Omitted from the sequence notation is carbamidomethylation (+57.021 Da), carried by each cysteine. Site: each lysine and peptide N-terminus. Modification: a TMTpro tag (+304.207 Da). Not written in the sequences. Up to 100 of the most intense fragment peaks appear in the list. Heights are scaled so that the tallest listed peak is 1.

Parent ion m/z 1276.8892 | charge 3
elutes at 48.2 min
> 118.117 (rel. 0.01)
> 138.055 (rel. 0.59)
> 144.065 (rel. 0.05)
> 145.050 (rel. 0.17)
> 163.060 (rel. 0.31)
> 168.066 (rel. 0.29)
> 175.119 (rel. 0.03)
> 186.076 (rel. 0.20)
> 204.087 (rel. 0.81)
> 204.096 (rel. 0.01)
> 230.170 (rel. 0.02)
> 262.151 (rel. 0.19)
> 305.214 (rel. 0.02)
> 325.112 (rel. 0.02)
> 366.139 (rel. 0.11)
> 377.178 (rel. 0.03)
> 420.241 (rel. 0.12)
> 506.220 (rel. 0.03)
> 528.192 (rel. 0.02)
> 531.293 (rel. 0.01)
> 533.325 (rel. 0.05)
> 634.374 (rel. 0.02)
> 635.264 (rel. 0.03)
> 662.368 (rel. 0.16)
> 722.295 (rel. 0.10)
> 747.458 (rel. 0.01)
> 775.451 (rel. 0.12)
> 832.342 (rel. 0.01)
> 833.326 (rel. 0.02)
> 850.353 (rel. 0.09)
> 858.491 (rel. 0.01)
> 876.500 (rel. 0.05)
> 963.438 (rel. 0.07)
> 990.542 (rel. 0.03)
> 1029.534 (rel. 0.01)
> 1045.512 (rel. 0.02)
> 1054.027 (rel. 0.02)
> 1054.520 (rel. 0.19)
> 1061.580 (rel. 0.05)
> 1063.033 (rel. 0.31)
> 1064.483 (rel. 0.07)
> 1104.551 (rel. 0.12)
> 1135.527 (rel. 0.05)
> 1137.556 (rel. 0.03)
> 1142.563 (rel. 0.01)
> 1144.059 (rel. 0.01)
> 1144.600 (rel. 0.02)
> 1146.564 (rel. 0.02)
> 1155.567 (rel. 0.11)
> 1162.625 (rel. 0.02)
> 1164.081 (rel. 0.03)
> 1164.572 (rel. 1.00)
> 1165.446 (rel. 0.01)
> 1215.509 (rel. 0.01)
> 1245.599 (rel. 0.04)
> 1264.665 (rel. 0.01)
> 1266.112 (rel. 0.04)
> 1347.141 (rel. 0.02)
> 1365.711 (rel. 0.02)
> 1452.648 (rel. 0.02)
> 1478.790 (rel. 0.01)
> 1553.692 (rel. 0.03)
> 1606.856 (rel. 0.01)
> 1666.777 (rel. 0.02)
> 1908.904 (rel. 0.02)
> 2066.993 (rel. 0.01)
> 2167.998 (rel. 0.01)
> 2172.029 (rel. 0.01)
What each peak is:
y1 +R	175.119
y2 +S	262.151
y3 +D	377.178
y4 +E	506.220
y5 +E	635.264
y6 +S	722.295
y7 +Q	850.353
y8 +L	963.438
y9 +T	1064.483
y10 +A	1135.527
b1 +D	420.241
b2 +L	533.325
b3 +E	662.368
b4 +I	775.451
b5 +T	876.500
b6 +N	990.542
b7 +A	1061.580
b8 +T	1162.625
y7-H2O	832.342
y7-NH3	833.326
b5-H2O	858.491
a3	634.374
a4	747.458
HexNAc fragment	138.055
HexNAc fragment	144.065
HexNAc-2H2O	168.066
HexNAc-H2O	186.076
HexNAc	204.087
HexHexNAc	366.139
Hex2HexNAc	528.192
Y0(2+)	1063.033
Y1(2+)	1164.572
Y2(2+)	1266.112
Y3(2+)	1347.141
cleaved tag	305.214
Peptide: DLEITN(HexNAc2Hex8)ATLQSEEDSR with an M+1 precursor [high, 90%]
Formula: C145[13C]7H252N24[15N]2O86
Cleavages seen: 15 of 15
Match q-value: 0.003
Protein match: Endoplasmic reticulum aminopeptidase 2 (ERAP2, Q6P179)
Precursor neutral mass: 3827.646 Da (M+1 peak)

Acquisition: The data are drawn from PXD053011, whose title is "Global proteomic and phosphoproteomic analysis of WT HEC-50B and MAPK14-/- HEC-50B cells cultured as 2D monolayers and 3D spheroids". The analysed material came from Homo sapiens. Recorded for this sample: strain: HEC-50B; material: cells; time: 12 days culture; extract: phosphopeptides (Fe-NTA enrichment); mixed conditions: wild type and MAPK14 knockout, 2D monolayer and 3D spheroid; fraction: 4. Digestion of the proteins employed trypsin. Run on Orbitrap Exploris 480, fragmented with HCD.